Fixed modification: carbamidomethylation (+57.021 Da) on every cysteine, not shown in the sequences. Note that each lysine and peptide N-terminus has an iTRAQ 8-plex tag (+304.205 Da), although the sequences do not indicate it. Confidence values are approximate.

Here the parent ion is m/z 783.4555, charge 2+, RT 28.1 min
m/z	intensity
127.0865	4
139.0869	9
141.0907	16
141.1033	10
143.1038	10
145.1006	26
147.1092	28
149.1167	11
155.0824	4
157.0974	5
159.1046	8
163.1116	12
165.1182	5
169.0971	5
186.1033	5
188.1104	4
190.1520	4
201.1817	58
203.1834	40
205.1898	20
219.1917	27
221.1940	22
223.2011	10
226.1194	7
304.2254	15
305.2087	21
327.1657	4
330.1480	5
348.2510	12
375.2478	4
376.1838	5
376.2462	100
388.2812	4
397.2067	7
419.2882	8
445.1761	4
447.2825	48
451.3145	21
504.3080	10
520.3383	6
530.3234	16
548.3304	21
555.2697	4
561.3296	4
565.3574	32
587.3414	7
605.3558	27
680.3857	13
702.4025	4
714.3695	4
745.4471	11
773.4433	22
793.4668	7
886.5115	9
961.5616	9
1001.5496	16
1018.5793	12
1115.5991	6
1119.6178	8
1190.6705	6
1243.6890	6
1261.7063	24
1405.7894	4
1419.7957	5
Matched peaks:
| m/z | ion |
|---|---|
| 376.25 | b1 |
| 447.28 | b2 |
| 565.36 | y2 |
| 605.36 | b4 |
| 773.44 | b6 |
| 548.33 | b3 |
| 451.31 | y1 |
| 305.21 | intact tag |
| 530.32 | b3-H2O |
| 1001.55 | b8 |
| 680.39 | y3 |
| 1018.58 | y7 |
| 348.25 | a1 |
| 745.45 | a6 |
| 961.56 | y6 |
| 886.51 | b7 |
| 1119.62 | y8 |
| 419.29 | a2 |
| 397.21 | PALD internal |
| 793.47 | y4 |
| 226.12 | GPA internal |
| 587.34 | b4-H2O |
| 1115.60 | b9 |
| 1190.67 | y9 |
| 520.34 | a3 |
| 169.10 | PA internal |
| 127.09 | GP-CO internal |
| 155.08 | GP internal |
| 327.17 | ATGP internal |
| 702.40 | b5 |
ID: AATGPALDNK, probability 99%
Molecular formula: C54[13C]14H116N18[15N]2O21
Precursor mass error: -4.5 ppm
Intensity explained: 53%
Bonds covered: 9 of 9
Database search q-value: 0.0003
Precursor neutral mass: 1564.896 Da
Order taken from the database: none

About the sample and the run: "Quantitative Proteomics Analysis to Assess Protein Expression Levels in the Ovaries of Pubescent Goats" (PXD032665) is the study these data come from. Organism of origin: Capra hircus. Recorded for this sample: strain: Anhui white goat; material: ovary; itraq mix: prepubertal and pubertal ovaries. The digestion used trypsin. The peptides were measured on Q Exactive HF.